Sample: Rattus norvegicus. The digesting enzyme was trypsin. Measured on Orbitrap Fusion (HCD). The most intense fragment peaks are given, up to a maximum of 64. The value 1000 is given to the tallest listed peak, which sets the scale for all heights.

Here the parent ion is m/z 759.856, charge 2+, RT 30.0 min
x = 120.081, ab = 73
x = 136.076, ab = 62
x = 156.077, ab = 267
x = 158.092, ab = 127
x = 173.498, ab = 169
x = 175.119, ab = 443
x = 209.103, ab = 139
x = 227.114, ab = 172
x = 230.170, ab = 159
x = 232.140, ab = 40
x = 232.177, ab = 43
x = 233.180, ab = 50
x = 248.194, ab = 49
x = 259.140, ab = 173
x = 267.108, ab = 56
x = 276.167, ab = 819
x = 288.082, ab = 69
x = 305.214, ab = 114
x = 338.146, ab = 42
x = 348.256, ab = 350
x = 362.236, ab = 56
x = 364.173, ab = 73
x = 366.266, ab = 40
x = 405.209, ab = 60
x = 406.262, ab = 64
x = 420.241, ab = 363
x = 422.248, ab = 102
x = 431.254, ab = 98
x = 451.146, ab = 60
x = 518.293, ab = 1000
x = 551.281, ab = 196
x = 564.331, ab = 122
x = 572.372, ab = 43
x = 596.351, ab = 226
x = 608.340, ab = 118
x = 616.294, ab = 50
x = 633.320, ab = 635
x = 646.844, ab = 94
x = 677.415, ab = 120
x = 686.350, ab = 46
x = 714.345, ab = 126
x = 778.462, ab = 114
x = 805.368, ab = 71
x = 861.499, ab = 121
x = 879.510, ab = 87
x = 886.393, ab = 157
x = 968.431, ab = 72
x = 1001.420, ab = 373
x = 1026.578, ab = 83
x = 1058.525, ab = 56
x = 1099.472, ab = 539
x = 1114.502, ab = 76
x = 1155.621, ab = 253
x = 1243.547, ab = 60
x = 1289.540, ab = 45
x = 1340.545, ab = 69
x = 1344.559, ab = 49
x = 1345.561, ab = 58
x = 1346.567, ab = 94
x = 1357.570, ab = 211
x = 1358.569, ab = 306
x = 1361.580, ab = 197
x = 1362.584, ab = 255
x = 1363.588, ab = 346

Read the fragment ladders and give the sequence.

The precursor ion at m/z 759.856 carries charge 2+, so its neutral mass is 1517.697 Da.

The y-ion series, read from the C-terminus, with a start of 19.018 (water plus a proton):
y1 175.119: +156.101 = R
y2 276.167: +101.048 = T
y3 405.209: +129.042 = E
y4 518.293: +113.084 = L/I
y5 633.320: +115.027 = D
y7 805.368: +172.048 = maybe D + G; order not shown
y8 968.431: +163.063 = Y
y9 1099.472: +131.041 = M
From: last y ion; to: whole peptide (MH+); difference: 419.23 = D with the terminal +304.21

b ions read from the N-terminal end; the starting point is a proton (1.007):
b1 420.241: +419.234 = D with the terminal +304.21
b2 551.281: +131.040 = M
b3 714.345: +163.064 = Y
b5 886.393: +172.048 = maybe D + G; order not shown
b6 1001.420: +115.027 = D
b7 1114.502: +113.082 = L/I
b8 1243.547: +129.045 = E
Gap between the last b ion and the whole peptide (MH+, less water): 257.15 = maybe R + T; order not shown

Partial sequence: [+304.2071]-DMY[172.048]DLETR. Any L could be I.

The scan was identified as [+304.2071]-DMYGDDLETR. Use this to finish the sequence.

GD weighs 172.048, for the gap of 172.048.
Its calculated mass is 1517.699 Da, and the precursor gives 1517.697.

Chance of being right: 99%
Fragment assignments: immonium Y at 136.076, y1-NH3 at 158.092, y1 at 175.119, y2-NH3 at 259.140, y2 at 276.167, internal GDD at 288.082, cleaved tag at 305.214, y3 at 405.209, b1 at 420.241, internal YGDD at 451.146, y4 at 518.293, b2 at 551.281, y5-NH3 at 616.294, y5 at 633.320, a3 at 686.350, b3 at 714.345, y7 at 805.368, b5 at 886.393, y8 at 968.431, b6 at 1001.420, y9 at 1099.472, b7 at 1114.502, b8 at 1243.547